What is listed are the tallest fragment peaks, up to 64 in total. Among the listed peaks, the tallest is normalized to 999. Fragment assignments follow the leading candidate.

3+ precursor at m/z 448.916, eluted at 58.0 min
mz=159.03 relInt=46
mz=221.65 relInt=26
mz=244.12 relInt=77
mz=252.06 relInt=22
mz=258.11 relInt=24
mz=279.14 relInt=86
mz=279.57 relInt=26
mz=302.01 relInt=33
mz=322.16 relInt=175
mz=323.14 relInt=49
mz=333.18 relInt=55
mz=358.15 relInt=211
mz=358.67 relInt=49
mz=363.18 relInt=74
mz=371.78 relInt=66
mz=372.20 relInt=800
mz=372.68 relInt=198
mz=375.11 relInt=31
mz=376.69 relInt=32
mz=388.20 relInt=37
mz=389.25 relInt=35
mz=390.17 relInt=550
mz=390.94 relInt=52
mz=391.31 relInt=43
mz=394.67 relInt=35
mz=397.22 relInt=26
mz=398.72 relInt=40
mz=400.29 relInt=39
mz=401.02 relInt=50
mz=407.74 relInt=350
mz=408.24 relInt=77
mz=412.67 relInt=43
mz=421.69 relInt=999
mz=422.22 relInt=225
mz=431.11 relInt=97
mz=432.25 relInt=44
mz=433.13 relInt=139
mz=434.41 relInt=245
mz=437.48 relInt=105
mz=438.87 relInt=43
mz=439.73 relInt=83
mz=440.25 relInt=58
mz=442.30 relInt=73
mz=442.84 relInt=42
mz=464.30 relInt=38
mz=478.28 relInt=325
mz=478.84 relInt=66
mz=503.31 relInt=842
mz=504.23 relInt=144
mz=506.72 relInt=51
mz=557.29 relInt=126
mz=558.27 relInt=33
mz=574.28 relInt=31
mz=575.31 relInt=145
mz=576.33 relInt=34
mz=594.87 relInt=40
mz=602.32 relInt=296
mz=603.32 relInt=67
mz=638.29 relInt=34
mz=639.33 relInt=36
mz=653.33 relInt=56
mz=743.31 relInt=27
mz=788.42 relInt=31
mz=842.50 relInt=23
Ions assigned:
333.18,y(3)
390.17,y(4)
503.31,y(5)
602.32,y(6)
788.42,y(7)
394.67,y(7)^2
442.30,b(1)
279.14,b(2)^2
743.31,b(3)
372.20,b(3)^2
842.50,b(4)
421.69,b(4)^2
478.28,b(5)^2
557.29,b(2) or b(7)^2
159.03,imm. W
504.23,y(5) 13C
603.32,y(6) 13C
Leading candidate: (+304.21)-HDWVLGTGR, probability 0.99
Modified residues: a TMTpro tag on the N-terminus
Explained intensity: 56%
Bond coverage: 6 of 8
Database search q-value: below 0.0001
Species: Streptomyces formicae
Order taken from the database: T7-R9

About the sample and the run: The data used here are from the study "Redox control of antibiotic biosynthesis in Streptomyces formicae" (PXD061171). Sample source (organism): Streptomyces formicae. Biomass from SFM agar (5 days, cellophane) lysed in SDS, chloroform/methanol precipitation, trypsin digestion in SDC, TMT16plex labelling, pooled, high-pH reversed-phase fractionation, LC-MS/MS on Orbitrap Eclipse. The sample: material: whole-cell biomass; medium: SFM agar; time: 5 days growth. Proteins were proteolysed with trypsin. Spectra were recorded on Orbitrap Eclipse using CID fragmentation. Fragment masses are of low resolution, good to about 0.5 m/z.